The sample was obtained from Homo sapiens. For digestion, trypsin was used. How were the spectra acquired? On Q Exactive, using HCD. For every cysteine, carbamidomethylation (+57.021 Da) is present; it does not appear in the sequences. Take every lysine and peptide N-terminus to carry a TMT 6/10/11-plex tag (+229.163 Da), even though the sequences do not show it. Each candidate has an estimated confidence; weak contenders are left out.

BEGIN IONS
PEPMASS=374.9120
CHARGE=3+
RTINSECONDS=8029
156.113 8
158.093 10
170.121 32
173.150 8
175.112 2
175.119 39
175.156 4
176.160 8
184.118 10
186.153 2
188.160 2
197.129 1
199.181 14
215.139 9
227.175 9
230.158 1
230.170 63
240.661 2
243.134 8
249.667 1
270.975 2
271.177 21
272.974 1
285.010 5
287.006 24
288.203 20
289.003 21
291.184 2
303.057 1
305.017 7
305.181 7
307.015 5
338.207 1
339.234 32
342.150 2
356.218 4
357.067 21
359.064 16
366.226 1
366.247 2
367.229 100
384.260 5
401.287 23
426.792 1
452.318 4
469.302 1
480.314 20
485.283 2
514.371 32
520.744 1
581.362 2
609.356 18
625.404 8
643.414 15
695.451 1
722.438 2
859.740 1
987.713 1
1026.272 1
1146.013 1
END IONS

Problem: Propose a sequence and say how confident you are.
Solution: HLELLLR (prob. 0.99)

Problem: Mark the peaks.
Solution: 158.093: y1-NH3 | 175.119: y1 | 184.118: b1^2 | 199.181: internal LL-CO | 215.139: internal LE-CO | 227.175: internal LL | 230.170: intact tag | 240.661: b2^2 | 243.134: internal LE | 271.177: y2-NH3 | 288.203: y2 | 305.181: b3^2 | 338.207: internal LEL-H2O | 339.234: a1 | 356.218: internal LEL | 367.229: b1 | 384.260: y3-NH3 | 401.287: y3 | 452.318: a2 | 469.302: internal LELL | 480.314: b2 | 514.371: y4 | 581.362: a3 | 609.356: b3 | 625.404: y5-H2O | 643.414: y5 | 722.438: b4

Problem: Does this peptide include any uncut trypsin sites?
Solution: Count: 0.